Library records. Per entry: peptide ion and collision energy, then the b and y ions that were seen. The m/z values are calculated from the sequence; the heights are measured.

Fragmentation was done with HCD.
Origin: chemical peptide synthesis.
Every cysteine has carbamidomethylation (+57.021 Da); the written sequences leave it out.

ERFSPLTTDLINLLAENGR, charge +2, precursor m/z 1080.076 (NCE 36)
175.119; 19 (y1)
232.140; 14 (y2)
286.151; 24 (b2)
346.183; 46 (y3)
433.219; 11 (b3)
475.226; 10 (y4)
520.251; 18 (b4)
524.259; 3 (b9²⁺)
546.263; 19 (y5)
580.801; 15 (b10²⁺)
637.343; 3 (b11²⁺)
659.347; 14 (y6)
694.364; 11 (b12²⁺)
730.388; 9 (b6)
750.906; 13 (b13²⁺)
772.431; 15 (y7)
831.436; 4 (b7)
886.474; 23 (y8)
932.484; 3 (b8)
999.558; 16 (y9)
1015.555; 55 (y18²⁺)
1047.510; 100 (b9)
1112.642; 98 (y10)
1160.595; 20 (b10)
1227.669; 14 (y11)
1273.679; 13 (b11)
1328.717; 23 (y12)
1387.722; 12 (b12)
1429.765; 21 (y13)
1639.901; 20 (y15)
1726.933; 10 (y16)
1813.969; 3 (b16)
1874.002; 4 (y17)

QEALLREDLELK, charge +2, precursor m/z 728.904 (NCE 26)
147.113; 48 (y1)
258.108; 13 (b2)
260.197; 100 (y2)
329.146; 10 (b3)
389.239; 9 (y3)
442.230; 3 (b4)
502.324; 47 (y4)
534.788; 3 (b9²⁺)
599.309; 30 (b10²⁺)
600.353; 41 (y10²⁺)
617.350; 8 (y5)
655.851; 12 (b11²⁺)
664.875; 5 (y11²⁺)
746.393; 5 (y6)
840.457; 6 (b7)
902.494; 8 (y7)
955.484; 49 (b8)
1015.578; 8 (y8)
1068.568; 12 (b9)
1128.662; 5 (y9)
1197.611; 94 (b10)
1199.699; 11 (y10)
1310.695; 41 (b11)

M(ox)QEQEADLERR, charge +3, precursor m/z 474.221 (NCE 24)
166.114; 11 (y2²⁺)
175.119; 2 (y1)
276.101; 14 (b2)
287.177; 21 (y4²⁺)
331.220; 2 (y2)
344.690; 3 (y5²⁺)
380.209; 17 (y6²⁺)
405.144; 6 (b3)
444.730; 15 (y7²⁺)
508.760; 58 (y8²⁺)
533.202; 1 (b4)
573.281; 100 (y9²⁺)
637.310; 24 (y10²⁺)
662.245; 2 (b5)
848.309; 2 (b7)

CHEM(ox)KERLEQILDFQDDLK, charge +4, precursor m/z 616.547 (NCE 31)
147.113; 5 (y1)
260.197; 11 (y2)
298.097; 9 (b2)
375.224; 5 (y3)
383.193; 4 (y6²⁺)
427.139; 3 (b3)
453.204; 17 (b10³⁺)
490.251; 11 (y4)
490.899; 2 (b11³⁺)
497.248; 1 (y8²⁺)
550.752; 1 (b8²⁺)
566.936; 3 (b13³⁺)
574.175; 1 (b4)
615.274; 8 (b9²⁺)
618.309; 14 (y5)
679.303; 100 (b10²⁺)
735.330; 1 (b17³⁺)
735.845; 61 (b11²⁺)
765.378; 23 (y6)
768.383; 1 (y18³⁺)
792.387; 4 (b12²⁺)
849.901; 16 (b13²⁺)
880.405; 57 (y7)
923.435; 1 (b14²⁺)
993.489; 13 (y8)